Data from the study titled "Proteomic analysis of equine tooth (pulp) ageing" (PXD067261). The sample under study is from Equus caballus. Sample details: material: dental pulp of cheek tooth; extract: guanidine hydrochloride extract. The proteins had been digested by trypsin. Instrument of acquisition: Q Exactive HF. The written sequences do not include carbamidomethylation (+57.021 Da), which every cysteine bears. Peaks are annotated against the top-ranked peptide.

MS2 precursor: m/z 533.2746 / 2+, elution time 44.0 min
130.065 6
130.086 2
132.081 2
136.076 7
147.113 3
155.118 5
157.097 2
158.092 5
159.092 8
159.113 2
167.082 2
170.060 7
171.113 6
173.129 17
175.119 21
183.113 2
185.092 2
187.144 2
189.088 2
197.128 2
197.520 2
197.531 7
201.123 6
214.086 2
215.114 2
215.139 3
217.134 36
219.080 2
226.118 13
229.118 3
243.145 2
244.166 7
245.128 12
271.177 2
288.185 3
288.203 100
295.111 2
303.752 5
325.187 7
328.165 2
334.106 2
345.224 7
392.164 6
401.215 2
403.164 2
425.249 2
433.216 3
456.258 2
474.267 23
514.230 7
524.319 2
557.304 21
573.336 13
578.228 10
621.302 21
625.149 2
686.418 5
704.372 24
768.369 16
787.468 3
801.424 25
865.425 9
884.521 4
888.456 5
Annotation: 175.119 -> y1 +R, 288.203 -> y2 +I, 474.267 -> y4 +AD, 621.302 -> y5 +M(+15.99), 768.369 -> y6 +F, 865.425 -> y7 +P, 433.216 -> y7(2+), 201.123 -> b2 +LS, 158.092 -> y1-17, 271.177 -> y2-17, 456.258 -> y4-18, 557.304 -> y5-64, 704.372 -> y6-64, 801.424 -> y7-64, 401.215 -> y7-64(2+), 888.456 -> y8-64, 183.113 -> b2-18, 173.129 -> a2, 157.097 -> int SP-28, 167.082 -> int SP-18, 185.092 -> int SP, 217.134 -> int PF-28, 219.080 -> int M(+15.99)A, 229.118 -> int DI, 245.128 -> int PF, 295.111 -> int FM(+15.99), 334.106 -> int M(+15.99)AD, 392.164 -> int PFM(+15.99), 578.228 -> int PFM(+15.99)AD
ID: LSPFM(+15.99)ADIR (confidence 99%)
Formula: C47H76N12O14S
Matched intensity: 71%
Bonds covered: 6 of 8
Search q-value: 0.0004
Protein: Filamin A (FLNA, F7BH02)
Organism: Equus caballus
Neutral mass: 1064.535 Da
Residues the ladder does not order: L1-S2, A6-D7
Probable co-eluting peptide: KAPQVSTPTLVEIGR/3 at m/z 532.64, with 345.224 -> y3, 425.249 -> b4, 524.319 -> b5, 573.336 -> y5, 686.418 -> y6, 787.468 -> y7, 884.521 -> y8